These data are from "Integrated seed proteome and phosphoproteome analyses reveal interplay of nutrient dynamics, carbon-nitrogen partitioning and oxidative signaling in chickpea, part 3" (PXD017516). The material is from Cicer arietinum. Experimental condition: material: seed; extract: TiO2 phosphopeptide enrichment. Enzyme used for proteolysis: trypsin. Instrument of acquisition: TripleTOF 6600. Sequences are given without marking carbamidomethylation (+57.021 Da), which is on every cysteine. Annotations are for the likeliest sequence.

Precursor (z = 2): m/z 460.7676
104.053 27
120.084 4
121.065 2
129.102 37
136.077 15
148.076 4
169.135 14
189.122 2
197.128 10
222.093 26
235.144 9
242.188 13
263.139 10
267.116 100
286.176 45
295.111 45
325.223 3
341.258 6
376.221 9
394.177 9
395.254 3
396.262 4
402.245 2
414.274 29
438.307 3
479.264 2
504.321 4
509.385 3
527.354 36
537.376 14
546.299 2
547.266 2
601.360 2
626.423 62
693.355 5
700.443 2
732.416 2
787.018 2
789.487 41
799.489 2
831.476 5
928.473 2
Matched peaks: 104.053 [imm(M)], 136.077 [imm(Y)], 169.135 [internal PV-CO], 189.122 [y(2)], 197.128 [internal PV], 235.144 [internal YV-CO], 242.188 [internal LK], 263.139 [internal YV], 267.116 [a(2)], 286.176 [y(3)], 295.111 [b(2)], 325.223 [internal KPV], 376.221 [internal YVL], 394.177 [b(3)], 395.254 [y(7)^2+], 396.262 [y(4)-H2O], 414.274 [y(4)], 438.307 [internal VLKP], 504.321 [internal YVLK], 527.354 [y(5)], 626.423 [y(6)], 732.416 [b(6)], 789.487 [y(7)], 831.476 [b(7)]
Proposed peptide: MYVLKPVA [secure]
PTMs: none; Chemical formula: C44H73N9O10S; Monoisotopic mass: 919.5201 Da; Precursor error: +0.6 ppm; Explained intensity: 81%; Bond coverage: 7 of 7; Protein match: Alpha-galactosidase (LOC101503593, A0A1S2XRR9); Position in protein: 401-408; Taxon: Cicer arietinum; Measured neutral mass: 919.521 Da